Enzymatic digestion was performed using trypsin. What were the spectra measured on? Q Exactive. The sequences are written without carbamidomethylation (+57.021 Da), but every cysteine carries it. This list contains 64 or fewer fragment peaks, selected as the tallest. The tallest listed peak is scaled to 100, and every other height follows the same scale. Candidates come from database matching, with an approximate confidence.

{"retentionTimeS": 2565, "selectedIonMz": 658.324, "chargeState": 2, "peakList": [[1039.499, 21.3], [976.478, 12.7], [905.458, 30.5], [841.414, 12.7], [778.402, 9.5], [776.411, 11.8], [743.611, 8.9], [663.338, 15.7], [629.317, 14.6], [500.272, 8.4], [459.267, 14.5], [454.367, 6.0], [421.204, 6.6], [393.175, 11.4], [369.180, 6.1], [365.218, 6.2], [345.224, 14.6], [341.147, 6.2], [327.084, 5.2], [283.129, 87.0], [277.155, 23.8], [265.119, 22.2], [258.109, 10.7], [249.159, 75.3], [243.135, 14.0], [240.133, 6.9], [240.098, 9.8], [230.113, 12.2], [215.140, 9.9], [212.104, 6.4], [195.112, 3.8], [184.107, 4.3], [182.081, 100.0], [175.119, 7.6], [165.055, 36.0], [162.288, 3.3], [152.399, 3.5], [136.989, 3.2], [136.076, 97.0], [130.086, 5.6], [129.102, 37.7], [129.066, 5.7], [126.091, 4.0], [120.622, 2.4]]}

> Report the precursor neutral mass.
(m/z − 1.00728) × 2 = 1314.633 Da.

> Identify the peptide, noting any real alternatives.
1. LYKEELEQTY, 0.99

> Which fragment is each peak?
136.076: immonium Y
182.081: y1+
212.104: internal QT-H2O
215.140: internal EL-CO
230.113: internal QT
240.098: internal EQ-H2O
243.135: internal EL
249.159: a2+
258.109: internal EQ
265.119: y2-H2O+
277.155: b2+
283.129: y2+
393.175: y3-H2O+
500.272: internal KEEL
663.338: b5+
776.411: b6+
905.458: b7+
1039.499: y8+

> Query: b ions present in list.
b2, b5, b6 and b7.

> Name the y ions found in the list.
y1, y2 and y8.